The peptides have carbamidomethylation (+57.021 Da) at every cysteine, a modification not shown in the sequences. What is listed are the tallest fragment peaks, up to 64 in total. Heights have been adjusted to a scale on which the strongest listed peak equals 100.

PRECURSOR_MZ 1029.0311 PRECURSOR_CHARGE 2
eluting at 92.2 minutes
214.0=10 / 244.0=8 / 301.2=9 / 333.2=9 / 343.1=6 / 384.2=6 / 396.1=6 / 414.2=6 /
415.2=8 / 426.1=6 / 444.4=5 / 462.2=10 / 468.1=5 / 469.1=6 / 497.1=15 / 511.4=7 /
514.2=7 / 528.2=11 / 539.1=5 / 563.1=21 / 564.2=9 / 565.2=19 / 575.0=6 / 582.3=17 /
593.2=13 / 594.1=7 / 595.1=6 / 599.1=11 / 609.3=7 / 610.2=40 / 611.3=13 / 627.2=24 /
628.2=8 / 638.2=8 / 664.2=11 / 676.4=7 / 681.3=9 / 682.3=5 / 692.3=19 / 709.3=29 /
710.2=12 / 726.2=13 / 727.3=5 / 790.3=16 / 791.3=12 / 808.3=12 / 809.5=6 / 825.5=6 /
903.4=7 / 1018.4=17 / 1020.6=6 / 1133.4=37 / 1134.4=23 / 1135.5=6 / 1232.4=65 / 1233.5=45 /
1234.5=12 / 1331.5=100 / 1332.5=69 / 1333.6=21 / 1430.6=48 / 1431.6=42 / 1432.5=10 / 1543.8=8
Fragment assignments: 1331.5 (y11), 1332.5 (y11 13C), 1232.4 (y10), 1430.6 (y12), 1233.5 (y10 13C), 1431.6 (y12 13C), 610.2 (b6-NH3), 1133.4 (y9), 709.3 (b7-NH3), 627.2 (b6), 1134.4 (y9 13C), 563.1 (y4), 1018.4 (y8), 790.3 (y6), 497.1 (b5-NH3), 611.3 (b6-NH3 13C), 726.2 (b7), 808.3 (b8-NH3), 710.2 (b7-NH3 13C), 599.1 (a6), 214.0 (b2), 462.2 (y3), 333.2 (y2), 564.2 (y4 13C), 1543.8 (y13), 628.2 (b6 13C), 903.4 (y7), 609.3 (b6-H2O), 676.4 (y5), 514.2 (b5), 343.1 (b3), 825.5 (b8), 809.5 (b8-NH3 13C), 727.3 (b7 13C)
Suggested sequence: VNEGNLVVVDDINLTEWK, probability 0.99
Modified residues: none | Chemical formula: C91H145N23O31 | Bond coverage: 14 of 17 | Protein: Large ribosomal subunit protein uL4 (rplD, D6GQ71) | Residues: 118-135 | Protein's organism: Filifactor alocis | Observed mass: 2056.048 Da | Order not shown by the fragments: V1-N2, G4-N5, W17-K18

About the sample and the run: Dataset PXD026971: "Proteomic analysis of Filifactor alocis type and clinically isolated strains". Source organism: Filifactor alocis. Digestion of the proteins employed trypsin. Data were collected with HCD fragmentation on Orbitrap Fusion. The fragment scans are low resolution (about ±0.5 m/z).